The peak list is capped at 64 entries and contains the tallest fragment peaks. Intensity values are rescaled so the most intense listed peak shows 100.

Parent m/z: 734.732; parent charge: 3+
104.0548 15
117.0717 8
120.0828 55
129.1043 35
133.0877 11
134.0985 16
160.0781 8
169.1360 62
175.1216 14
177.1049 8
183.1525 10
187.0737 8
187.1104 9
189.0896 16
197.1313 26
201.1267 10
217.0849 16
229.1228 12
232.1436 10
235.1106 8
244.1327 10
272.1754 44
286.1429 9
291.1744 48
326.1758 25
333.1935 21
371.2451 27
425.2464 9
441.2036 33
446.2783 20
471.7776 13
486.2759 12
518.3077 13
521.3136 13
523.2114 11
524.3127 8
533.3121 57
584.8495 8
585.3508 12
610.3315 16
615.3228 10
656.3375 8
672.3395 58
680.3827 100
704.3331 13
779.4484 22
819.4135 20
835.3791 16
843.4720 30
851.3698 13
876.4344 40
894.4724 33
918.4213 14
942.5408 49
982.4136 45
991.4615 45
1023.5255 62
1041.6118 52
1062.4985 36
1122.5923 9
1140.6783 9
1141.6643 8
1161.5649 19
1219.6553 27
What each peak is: 175.1216: y1 +R | 272.1754: y2 +P | 371.2451: y3 +V | 486.2759: y4 +D | 615.3228: y5 +E | 672.3395: y6 +G | 819.4135: y7 +F | 876.4344: y8 +G | 991.4615: y9 +D | 1062.4985: y10 +A | 1161.5649: y11 +V | 518.3077: b4 | 843.4720: b7 +PID | 942.5408: b8 +V | 471.7776: b8++ | 1041.6118: b9 +V | 521.3136: b9++ | 1140.6783: b10 +V | 286.1429: int(VAD) | 326.1758: int(PID) | 425.2464: int(PIDV) | 441.2036: int(EDVP) | 524.3127: int(PIDVV) | 120.0828: imm(F)
Match: KFLEPIDVVVADGFGEDVPR, very high
Modifications: none; Monoisotopic mass: 2201.1368 Da; Bond coverage: 14 of 19; Source protein: Phosphoglycerate kinase (pgk, A0A1D2KJJ8); Measured neutral mass: 2201.174 Da; Termini: one end was not made by the enzyme; Residues whose order the peaks leave open: K1-E4, P5-D7

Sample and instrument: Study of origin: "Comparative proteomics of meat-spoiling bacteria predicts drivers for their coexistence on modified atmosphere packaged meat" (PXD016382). Sample details: material: bacterial cells; medium: meat simulation medium; time: exponential growth phase. The protease used was trypsin. Mass spectrometer Q Exactive HF-X, fragmentation HCD.